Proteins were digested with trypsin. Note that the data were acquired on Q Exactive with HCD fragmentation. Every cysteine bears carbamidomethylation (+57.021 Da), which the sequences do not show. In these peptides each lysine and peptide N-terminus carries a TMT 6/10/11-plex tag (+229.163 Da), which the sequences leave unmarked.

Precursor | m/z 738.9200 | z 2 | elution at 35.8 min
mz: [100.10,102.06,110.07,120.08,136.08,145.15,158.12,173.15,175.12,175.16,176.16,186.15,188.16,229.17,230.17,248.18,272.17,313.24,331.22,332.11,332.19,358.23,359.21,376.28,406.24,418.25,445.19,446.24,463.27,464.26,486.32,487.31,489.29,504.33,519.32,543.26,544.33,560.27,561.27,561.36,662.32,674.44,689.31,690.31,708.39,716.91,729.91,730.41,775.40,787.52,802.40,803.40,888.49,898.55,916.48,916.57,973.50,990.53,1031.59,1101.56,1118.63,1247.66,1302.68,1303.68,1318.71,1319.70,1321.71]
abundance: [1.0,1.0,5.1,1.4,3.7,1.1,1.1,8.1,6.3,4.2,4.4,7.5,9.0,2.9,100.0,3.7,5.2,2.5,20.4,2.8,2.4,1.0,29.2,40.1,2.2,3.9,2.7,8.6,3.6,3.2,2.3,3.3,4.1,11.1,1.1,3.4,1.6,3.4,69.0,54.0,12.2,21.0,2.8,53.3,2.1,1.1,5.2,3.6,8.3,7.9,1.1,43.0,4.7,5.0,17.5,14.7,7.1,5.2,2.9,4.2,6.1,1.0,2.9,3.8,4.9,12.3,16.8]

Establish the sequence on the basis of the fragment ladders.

The precursor appears at m/z 738.9200 with charge 2+; its neutral mass is 1475.825 Da.

Starting from water plus a proton (19.018), the y series reads from the C-terminus:
y1 376.28: +357.26 = K(+229.16)
y2 504.33: +128.05 = Q
y3 561.36: +57.03 = G
y4 674.44: +113.08 = L/I
y5 787.52: +113.08 = L/I
y6 916.57: +129.05 = E
y7 1031.59: +115.02 = D
y8 1118.63: +87.04 = S
From the final y ion to the whole peptide (MH+): 358.20 = E with the terminal +229.16

Starting from a proton (1.007), the b series reads from the N-terminus:
b1 359.21: +358.20 = E with the terminal +229.16
b2 446.24: +87.03 = S
b3 561.27: +115.03 = D
b4 690.31: +129.04 = E
b5 803.40: +113.09 = L/I
b6 916.48: +113.08 = L/I
b7 973.50: +57.02 = G
b8 1101.56: +128.06 = Q
Interval from the last b ion to the full peptide (MH+ less H2O): 357.26 = K(+229.16)

Spectrum assigned to ESDELIGQK (calc. 1475.824 Da). Caveat: nothing in these steps tells L from I.

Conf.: 99%
Peak assignments:
376.28	y1
504.33	y2
561.36	y3
674.44	y4
787.52	y5
916.57	y6
1031.59	y7
1118.63	y8
359.21	b1
446.24	b2
561.27	b3
690.31	b4
803.40	b5
916.48	b6
973.50	b7
1101.56	b8
486.32	y2-H2O
487.31	y2-NH3
544.33	y3-NH3
898.55	y6-H2O
543.26	b3-H2O
331.22	a1
418.25	a2
662.32	a4
775.40	a5
888.49	a6
729.91	p-H2O^2+
730.41	p-NH3^2+
332.11	int. SDE
445.19	int. SDEL
102.06	imm(E)
230.17	intact tag